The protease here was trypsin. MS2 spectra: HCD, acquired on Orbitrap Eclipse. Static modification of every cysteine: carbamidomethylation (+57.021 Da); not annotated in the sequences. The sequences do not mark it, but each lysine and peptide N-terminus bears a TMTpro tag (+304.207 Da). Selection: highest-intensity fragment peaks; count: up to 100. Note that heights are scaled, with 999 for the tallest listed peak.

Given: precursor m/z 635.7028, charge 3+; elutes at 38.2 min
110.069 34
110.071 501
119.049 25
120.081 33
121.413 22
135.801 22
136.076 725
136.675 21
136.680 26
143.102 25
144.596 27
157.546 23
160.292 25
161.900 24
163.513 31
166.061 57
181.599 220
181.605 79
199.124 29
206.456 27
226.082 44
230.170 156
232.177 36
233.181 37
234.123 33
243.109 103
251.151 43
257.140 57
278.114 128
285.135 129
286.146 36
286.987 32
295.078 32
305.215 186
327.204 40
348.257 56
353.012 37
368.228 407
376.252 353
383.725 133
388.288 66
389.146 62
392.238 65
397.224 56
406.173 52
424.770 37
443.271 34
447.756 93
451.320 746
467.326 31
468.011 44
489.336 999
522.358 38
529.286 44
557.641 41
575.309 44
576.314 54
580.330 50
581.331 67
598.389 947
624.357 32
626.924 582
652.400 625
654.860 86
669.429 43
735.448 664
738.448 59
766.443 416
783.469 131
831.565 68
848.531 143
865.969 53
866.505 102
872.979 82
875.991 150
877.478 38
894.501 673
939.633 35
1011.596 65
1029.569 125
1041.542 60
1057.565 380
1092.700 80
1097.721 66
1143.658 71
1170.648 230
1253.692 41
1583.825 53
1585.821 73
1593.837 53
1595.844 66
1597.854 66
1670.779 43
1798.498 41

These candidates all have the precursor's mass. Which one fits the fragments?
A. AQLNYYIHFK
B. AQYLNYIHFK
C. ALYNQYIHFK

(C)

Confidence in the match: almost certain, 99%
Annotated peaks: 451.320 [y1+], 598.389 [y2+], 735.448 [y3+], 368.228 [y3++], 848.531 [y4+], 424.770 [y4++], 1011.596 [y5+], 1253.692 [y7+], 376.252 [b1+], 489.336 [b2+], 652.400 [b3+], 766.443 [b4+], 894.501 [b5+], 1057.565 [b6+], 1170.648 [b7+], 877.478 [b5-NH3+], 348.257 [a1+], 738.448 [a4+], 866.505 [a5+], 1029.569 [a6+], 243.109 [int. NQ], 251.151 [int. IH], 257.140 [int. HF-CO], 278.114 [int. YN], 285.135 [int. HF], 406.173 [int. YNQ], 110.071 [immonium H], 120.081 [immonium F], 136.076 [immonium Y], 305.215 [cleaved tag]